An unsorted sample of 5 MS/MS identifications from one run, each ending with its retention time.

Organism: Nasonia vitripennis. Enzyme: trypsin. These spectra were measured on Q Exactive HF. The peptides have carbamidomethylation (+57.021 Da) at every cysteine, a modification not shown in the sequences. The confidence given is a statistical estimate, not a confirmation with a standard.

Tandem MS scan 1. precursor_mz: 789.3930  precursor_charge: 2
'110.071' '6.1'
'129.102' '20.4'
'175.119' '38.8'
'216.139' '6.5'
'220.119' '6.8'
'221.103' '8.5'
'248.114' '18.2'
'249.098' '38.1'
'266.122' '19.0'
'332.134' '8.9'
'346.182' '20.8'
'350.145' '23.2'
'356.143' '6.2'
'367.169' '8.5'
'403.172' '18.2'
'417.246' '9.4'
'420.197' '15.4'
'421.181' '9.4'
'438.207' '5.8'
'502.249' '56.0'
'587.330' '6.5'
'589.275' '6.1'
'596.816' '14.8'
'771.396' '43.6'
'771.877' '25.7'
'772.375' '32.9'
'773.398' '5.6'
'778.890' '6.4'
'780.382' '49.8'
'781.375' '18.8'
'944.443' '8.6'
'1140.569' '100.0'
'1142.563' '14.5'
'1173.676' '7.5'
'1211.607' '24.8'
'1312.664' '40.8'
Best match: QHTAPVQQVQDNGR
Est. probability: 99%
Alternative assignments: none close
Identified fragments:
'110.071' '6.1' (imm(H))
'129.102' '20.4' (unassigned)
'175.119' '38.8' (y1)
'216.139' '6.5' (unassigned)
'220.119' '6.8' (unassigned)
'221.103' '8.5' (unassigned)
'248.114' '18.2' (b2-H2O)
'249.098' '38.1' (b2-NH3)
'266.122' '19.0' (b2)
'332.134' '8.9' (unassigned)
'346.182' '20.8' (y3)
'350.145' '23.2' (b3-NH3)
'356.143' '6.2' (unassigned)
'367.169' '8.5' (b3)
'403.172' '18.2' (unassigned)
'417.246' '9.4' (unassigned)
'420.197' '15.4' (b4-H2O)
'421.181' '9.4' (b4-NH3)
'438.207' '5.8' (b4)
'502.249' '56.0' (unassigned)
'587.330' '6.5' (unassigned)
'589.275' '6.1' (y5)
'596.816' '14.8' (unassigned)
'771.396' '43.6' (unassigned)
'771.877' '25.7' (unassigned)
'772.375' '32.9' (unassigned)
'773.398' '5.6' (unassigned)
'778.890' '6.4' (unassigned)
'780.382' '49.8' (p-H2O^2+)
'781.375' '18.8' (unassigned)
'944.443' '8.6' (y8)
'1140.569' '100.0' (y10)
'1142.563' '14.5' (unassigned)
'1173.676' '7.5' (unassigned)
'1211.607' '24.8' (y11)
'1312.664' '40.8' (y12)
RT (min): 15.3

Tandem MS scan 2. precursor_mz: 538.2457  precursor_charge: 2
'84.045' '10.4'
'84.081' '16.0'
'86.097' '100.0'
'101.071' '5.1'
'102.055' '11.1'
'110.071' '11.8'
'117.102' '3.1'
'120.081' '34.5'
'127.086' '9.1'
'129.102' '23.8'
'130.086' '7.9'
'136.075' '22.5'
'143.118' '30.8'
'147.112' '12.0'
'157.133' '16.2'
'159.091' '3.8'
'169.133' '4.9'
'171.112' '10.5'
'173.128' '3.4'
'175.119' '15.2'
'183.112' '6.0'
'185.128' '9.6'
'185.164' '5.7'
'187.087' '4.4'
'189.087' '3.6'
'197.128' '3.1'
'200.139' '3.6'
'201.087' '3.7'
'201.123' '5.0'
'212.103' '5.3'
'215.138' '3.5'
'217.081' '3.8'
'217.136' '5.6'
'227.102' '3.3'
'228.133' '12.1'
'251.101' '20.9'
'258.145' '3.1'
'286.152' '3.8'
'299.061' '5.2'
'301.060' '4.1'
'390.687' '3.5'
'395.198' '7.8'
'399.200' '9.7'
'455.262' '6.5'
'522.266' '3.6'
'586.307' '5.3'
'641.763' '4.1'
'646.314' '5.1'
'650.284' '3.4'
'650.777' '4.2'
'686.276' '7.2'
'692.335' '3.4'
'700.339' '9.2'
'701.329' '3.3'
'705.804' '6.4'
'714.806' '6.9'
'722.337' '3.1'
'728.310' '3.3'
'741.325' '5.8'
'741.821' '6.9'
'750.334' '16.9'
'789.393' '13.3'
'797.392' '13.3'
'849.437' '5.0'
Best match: DYPNFTYR
Est. probability: 99%
Alternative assignments: none close
Identified fragments:
'84.045' '10.4' (unassigned)
'84.081' '16.0' (unassigned)
'86.097' '100.0' (unassigned)
'101.071' '5.1' (unassigned)
'102.055' '11.1' (unassigned)
'110.071' '11.8' (unassigned)
'117.102' '3.1' (unassigned)
'120.081' '34.5' (imm(F))
'127.086' '9.1' (unassigned)
'129.102' '23.8' (unassigned)
'130.086' '7.9' (unassigned)
'136.075' '22.5' (imm(Y))
'143.118' '30.8' (unassigned)
'147.112' '12.0' (unassigned)
'157.133' '16.2' (unassigned)
'159.091' '3.8' (unassigned)
'169.133' '4.9' (unassigned)
'171.112' '10.5' (unassigned)
'173.128' '3.4' (unassigned)
'175.119' '15.2' (y1)
'183.112' '6.0' (unassigned)
'185.128' '9.6' (unassigned)
'185.164' '5.7' (unassigned)
'187.087' '4.4' (unassigned)
'189.087' '3.6' (unassigned)
'197.128' '3.1' (unassigned)
'200.139' '3.6' (unassigned)
'201.087' '3.7' (unassigned)
'201.123' '5.0' (unassigned)
'212.103' '5.3' (unassigned)
'215.138' '3.5' (unassigned)
'217.081' '3.8' (unassigned)
'217.136' '5.6' (unassigned)
'227.102' '3.3' (unassigned)
'228.133' '12.1' (unassigned)
'251.101' '20.9' (a2)
'258.145' '3.1' (unassigned)
'286.152' '3.8' (unassigned)
'299.061' '5.2' (unassigned)
'301.060' '4.1' (unassigned)
'390.687' '3.5' (y6-NH3^2+)
'395.198' '7.8' (unassigned)
'399.200' '9.7' (y6^2+)
'455.262' '6.5' (unassigned)
'522.266' '3.6' (unassigned)
'586.307' '5.3' (unassigned)
'641.763' '4.1' (unassigned)
'646.314' '5.1' (unassigned)
'650.284' '3.4' (unassigned)
'650.777' '4.2' (unassigned)
'686.276' '7.2' (unassigned)
'692.335' '3.4' (unassigned)
'700.339' '9.2' (y5)
'701.329' '3.3' (unassigned)
'705.804' '6.4' (unassigned)
'714.806' '6.9' (unassigned)
'722.337' '3.1' (unassigned)
'728.310' '3.3' (unassigned)
'741.325' '5.8' (unassigned)
'741.821' '6.9' (unassigned)
'750.334' '16.9' (unassigned)
'789.393' '13.3' (unassigned)
'797.392' '13.3' (y6)
'849.437' '5.0' (unassigned)
RT (min): 52.6

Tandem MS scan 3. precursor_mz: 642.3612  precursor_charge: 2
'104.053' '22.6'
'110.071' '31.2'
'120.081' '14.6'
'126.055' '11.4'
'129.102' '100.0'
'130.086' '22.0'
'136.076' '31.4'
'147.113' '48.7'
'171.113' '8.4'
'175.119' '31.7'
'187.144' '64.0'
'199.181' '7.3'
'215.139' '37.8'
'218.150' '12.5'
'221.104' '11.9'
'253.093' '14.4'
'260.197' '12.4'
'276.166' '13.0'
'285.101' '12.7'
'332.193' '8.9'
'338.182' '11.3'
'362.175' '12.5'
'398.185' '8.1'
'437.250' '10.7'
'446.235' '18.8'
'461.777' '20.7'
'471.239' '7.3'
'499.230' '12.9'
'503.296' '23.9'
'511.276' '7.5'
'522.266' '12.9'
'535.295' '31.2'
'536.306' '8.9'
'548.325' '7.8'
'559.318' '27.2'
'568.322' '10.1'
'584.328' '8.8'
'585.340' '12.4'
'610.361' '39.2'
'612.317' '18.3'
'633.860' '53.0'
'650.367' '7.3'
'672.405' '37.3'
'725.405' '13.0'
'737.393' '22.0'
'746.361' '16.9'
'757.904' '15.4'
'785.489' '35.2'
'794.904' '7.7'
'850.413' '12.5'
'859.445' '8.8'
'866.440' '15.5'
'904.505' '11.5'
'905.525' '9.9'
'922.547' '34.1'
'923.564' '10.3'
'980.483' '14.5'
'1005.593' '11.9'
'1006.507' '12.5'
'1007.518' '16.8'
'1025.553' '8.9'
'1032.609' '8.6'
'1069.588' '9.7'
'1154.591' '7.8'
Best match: TIM(ox)HLIINNAK
Est. probability: 99%
Alternative assignments: none close
Identified fragments:
'104.053' '22.6' (imm(M))
'110.071' '31.2' (imm(H))
'120.081' '14.6' (unassigned)
'126.055' '11.4' (unassigned)
'129.102' '100.0' (y1-H2O)
'130.086' '22.0' (y1-NH3)
'136.076' '31.4' (unassigned)
'147.113' '48.7' (y1)
'171.113' '8.4' (unassigned)
'175.119' '31.7' (unassigned)
'187.144' '64.0' (a2)
'199.181' '7.3' (unassigned)
'215.139' '37.8' (b2)
'218.150' '12.5' (y2)
'221.104' '11.9' (unassigned)
'253.093' '14.4' (unassigned)
'260.197' '12.4' (unassigned)
'276.166' '13.0' (unassigned)
'285.101' '12.7' (internal-M(ox)H)
'332.193' '8.9' (y3)
'338.182' '11.3' (unassigned)
'362.175' '12.5' (b3)
'398.185' '8.1' (internal-IM(ox)H)
'437.250' '10.7' (unassigned)
'446.235' '18.8' (y4)
'461.777' '20.7' (y8^2+)
'471.239' '7.3' (a4)
'499.230' '12.9' (b4)
'503.296' '23.9' (y9-CH4SO^2+)
'511.276' '7.5' (unassigned)
'522.266' '12.9' (unassigned)
'535.295' '31.2' (y9^2+)
'536.306' '8.9' (unassigned)
'548.325' '7.8' (unassigned)
'559.318' '27.2' (y5)
'568.322' '10.1' (unassigned)
'584.328' '8.8' (unassigned)
'585.340' '12.4' (unassigned)
'610.361' '39.2' (p-CH4SO^2+)
'612.317' '18.3' (b5)
'633.860' '53.0' (unassigned)
'650.367' '7.3' (unassigned)
'672.405' '37.3' (y6)
'725.405' '13.0' (b6)
'737.393' '22.0' (unassigned)
'746.361' '16.9' (unassigned)
'757.904' '15.4' (unassigned)
'785.489' '35.2' (y7)
'794.904' '7.7' (unassigned)
'850.413' '12.5' (unassigned)
'859.445' '8.8' (unassigned)
'866.440' '15.5' (unassigned)
'904.505' '11.5' (unassigned)
'905.525' '9.9' (y8-NH3)
'922.547' '34.1' (y8)
'923.564' '10.3' (unassigned)
'980.483' '14.5' (unassigned)
'1005.593' '11.9' (unassigned)
'1006.507' '12.5' (unassigned)
'1007.518' '16.8' (unassigned)
'1025.553' '8.9' (unassigned)
'1032.609' '8.6' (unassigned)
'1069.588' '9.7' (y9)
'1154.591' '7.8' (unassigned)
RT (min): 32.3

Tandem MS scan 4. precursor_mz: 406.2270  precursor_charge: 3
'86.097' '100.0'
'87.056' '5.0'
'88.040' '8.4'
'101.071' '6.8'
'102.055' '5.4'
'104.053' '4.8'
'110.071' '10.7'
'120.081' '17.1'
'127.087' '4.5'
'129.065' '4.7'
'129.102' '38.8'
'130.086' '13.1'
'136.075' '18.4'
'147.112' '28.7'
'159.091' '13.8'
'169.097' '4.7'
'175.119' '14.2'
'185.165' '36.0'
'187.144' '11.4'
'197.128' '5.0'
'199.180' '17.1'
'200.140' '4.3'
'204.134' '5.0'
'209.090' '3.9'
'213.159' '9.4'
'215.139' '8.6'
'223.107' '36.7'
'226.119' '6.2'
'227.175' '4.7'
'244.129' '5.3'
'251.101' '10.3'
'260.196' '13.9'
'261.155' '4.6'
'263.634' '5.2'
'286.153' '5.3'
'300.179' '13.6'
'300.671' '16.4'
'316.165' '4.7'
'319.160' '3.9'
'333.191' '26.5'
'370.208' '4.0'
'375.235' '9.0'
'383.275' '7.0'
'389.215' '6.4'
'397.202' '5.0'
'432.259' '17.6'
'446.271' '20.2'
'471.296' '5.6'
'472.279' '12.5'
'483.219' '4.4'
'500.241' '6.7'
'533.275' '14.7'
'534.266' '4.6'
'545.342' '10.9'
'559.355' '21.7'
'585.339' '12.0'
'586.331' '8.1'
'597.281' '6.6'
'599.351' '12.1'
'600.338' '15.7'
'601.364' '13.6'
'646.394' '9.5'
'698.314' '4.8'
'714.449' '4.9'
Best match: DKQQATLVWK
Est. probability: 99%
Alternative assignments: none close
Identified fragments:
'86.097' '100.0' (imm(L/I))
'87.056' '5.0' (unassigned)
'88.040' '8.4' (a1)
'101.071' '6.8' (imm(Q))
'102.055' '5.4' (unassigned)
'104.053' '4.8' (unassigned)
'110.071' '10.7' (unassigned)
'120.081' '17.1' (unassigned)
'127.087' '4.5' (unassigned)
'129.065' '4.7' (unassigned)
'129.102' '38.8' (y1-H2O)
'130.086' '13.1' (y1-NH3)
'136.075' '18.4' (unassigned)
'147.112' '28.7' (y1)
'159.091' '13.8' (imm(W))
'169.097' '4.7' (unassigned)
'175.119' '14.2' (unassigned)
'185.165' '36.0' (unassigned)
'187.144' '11.4' (unassigned)
'197.128' '5.0' (unassigned)
'199.180' '17.1' (unassigned)
'200.140' '4.3' (unassigned)
'204.134' '5.0' (unassigned)
'209.090' '3.9' (unassigned)
'213.159' '9.4' (unassigned)
'215.139' '8.6' (unassigned)
'223.107' '36.7' (unassigned)
'226.119' '6.2' (b2-H2O)
'227.175' '4.7' (unassigned)
'244.129' '5.3' (b2)
'251.101' '10.3' (unassigned)
'260.196' '13.9' (unassigned)
'261.155' '4.6' (unassigned)
'263.634' '5.2' (unassigned)
'286.153' '5.3' (unassigned)
'300.179' '13.6' (unassigned)
'300.671' '16.4' (unassigned)
'316.165' '4.7' (y2-NH3)
'319.160' '3.9' (unassigned)
'333.191' '26.5' (y2)
'370.208' '4.0' (unassigned)
'375.235' '9.0' (unassigned)
'383.275' '7.0' (unassigned)
'389.215' '6.4' (unassigned)
'397.202' '5.0' (unassigned)
'432.259' '17.6' (y3)
'446.271' '20.2' (unassigned)
'471.296' '5.6' (unassigned)
'472.279' '12.5' (unassigned)
'483.219' '4.4' (b4-NH3)
'500.241' '6.7' (b4)
'533.275' '14.7' (unassigned)
'534.266' '4.6' (unassigned)
'545.342' '10.9' (y4)
'559.355' '21.7' (unassigned)
'585.339' '12.0' (unassigned)
'586.331' '8.1' (unassigned)
'597.281' '6.6' (unassigned)
'599.351' '12.1' (unassigned)
'600.338' '15.7' (unassigned)
'601.364' '13.6' (unassigned)
'646.394' '9.5' (y5)
'698.314' '4.8' (unassigned)
'714.449' '4.9' (unassigned)
RT (min): 36.5

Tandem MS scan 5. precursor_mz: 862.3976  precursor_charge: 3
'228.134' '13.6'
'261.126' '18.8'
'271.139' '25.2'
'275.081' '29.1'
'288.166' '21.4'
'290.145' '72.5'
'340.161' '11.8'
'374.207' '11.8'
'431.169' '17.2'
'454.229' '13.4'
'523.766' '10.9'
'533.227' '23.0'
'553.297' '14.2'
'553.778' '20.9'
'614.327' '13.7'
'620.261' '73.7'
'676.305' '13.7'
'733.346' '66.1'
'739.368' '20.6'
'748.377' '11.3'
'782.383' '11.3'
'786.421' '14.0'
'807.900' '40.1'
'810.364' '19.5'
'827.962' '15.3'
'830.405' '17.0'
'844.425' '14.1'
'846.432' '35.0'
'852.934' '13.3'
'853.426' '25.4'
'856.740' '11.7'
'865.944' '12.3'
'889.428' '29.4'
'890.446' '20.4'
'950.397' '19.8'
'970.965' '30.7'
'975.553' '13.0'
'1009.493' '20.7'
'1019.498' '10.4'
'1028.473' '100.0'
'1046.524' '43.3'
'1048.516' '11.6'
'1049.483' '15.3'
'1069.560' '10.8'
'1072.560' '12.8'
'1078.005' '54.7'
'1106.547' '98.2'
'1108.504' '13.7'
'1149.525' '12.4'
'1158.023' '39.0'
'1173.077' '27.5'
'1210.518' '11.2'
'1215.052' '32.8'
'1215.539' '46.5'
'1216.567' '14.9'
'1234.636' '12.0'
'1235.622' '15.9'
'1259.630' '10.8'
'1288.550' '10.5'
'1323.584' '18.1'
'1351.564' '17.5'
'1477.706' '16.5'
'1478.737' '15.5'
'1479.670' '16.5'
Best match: GVNCVDYYHGGEKPYLISGADDR
Est. probability: 99%
Alternative assignments: none close
Identified fragments:
'228.134' '13.6' (unassigned)
'261.126' '18.8' (internal-PY)
'271.139' '25.2' (b3)
'275.081' '29.1' (internal-NC)
'288.166' '21.4' (unassigned)
'290.145' '72.5' (y2)
'340.161' '11.8' (unassigned)
'374.207' '11.8' (internal-PYL)
'431.169' '17.2' (b4)
'454.229' '13.4' (unassigned)
'523.766' '10.9' (unassigned)
'533.227' '23.0' (y5)
'553.297' '14.2' (unassigned)
'553.778' '20.9' (y10^2+)
'614.327' '13.7' (unassigned)
'620.261' '73.7' (y6)
'676.305' '13.7' (unassigned)
'733.346' '66.1' (y7)
'739.368' '20.6' (y14^2+)
'748.377' '11.3' (unassigned)
'782.383' '11.3' (unassigned)
'786.421' '14.0' (unassigned)
'807.900' '40.1' (y15^2+)
'810.364' '19.5' (y21^3+)
'827.962' '15.3' (unassigned)
'830.405' '17.0' (unassigned)
'844.425' '14.1' (unassigned)
'846.432' '35.0' (y8)
'852.934' '13.3' (unassigned)
'853.426' '25.4' (unassigned)
'856.740' '11.7' (unassigned)
'865.944' '12.3' (unassigned)
'889.428' '29.4' (y16^2+)
'890.446' '20.4' (unassigned)
'950.397' '19.8' (unassigned)
'970.965' '30.7' (y17^2+)
'975.553' '13.0' (unassigned)
'1009.493' '20.7' (y9)
'1019.498' '10.4' (unassigned)
'1028.473' '100.0' (y18^2+)
'1046.524' '43.3' (unassigned)
'1048.516' '11.6' (unassigned)
'1049.483' '15.3' (unassigned)
'1069.560' '10.8' (unassigned)
'1072.560' '12.8' (unassigned)
'1078.005' '54.7' (y19^2+)
'1106.547' '98.2' (y10)
'1108.504' '13.7' (unassigned)
'1149.525' '12.4' (unassigned)
'1158.023' '39.0' (y20^2+)
'1173.077' '27.5' (unassigned)
'1210.518' '11.2' (unassigned)
'1215.052' '32.8' (y21^2+)
'1215.539' '46.5' (unassigned)
'1216.567' '14.9' (unassigned)
'1234.636' '12.0' (y11)
'1235.622' '15.9' (unassigned)
'1259.630' '10.8' (unassigned)
'1288.550' '10.5' (unassigned)
'1323.584' '18.1' (unassigned)
'1351.564' '17.5' (unassigned)
'1477.706' '16.5' (unassigned)
'1478.737' '15.5' (unassigned)
'1479.670' '16.5' (unassigned)
RT (min): 48.7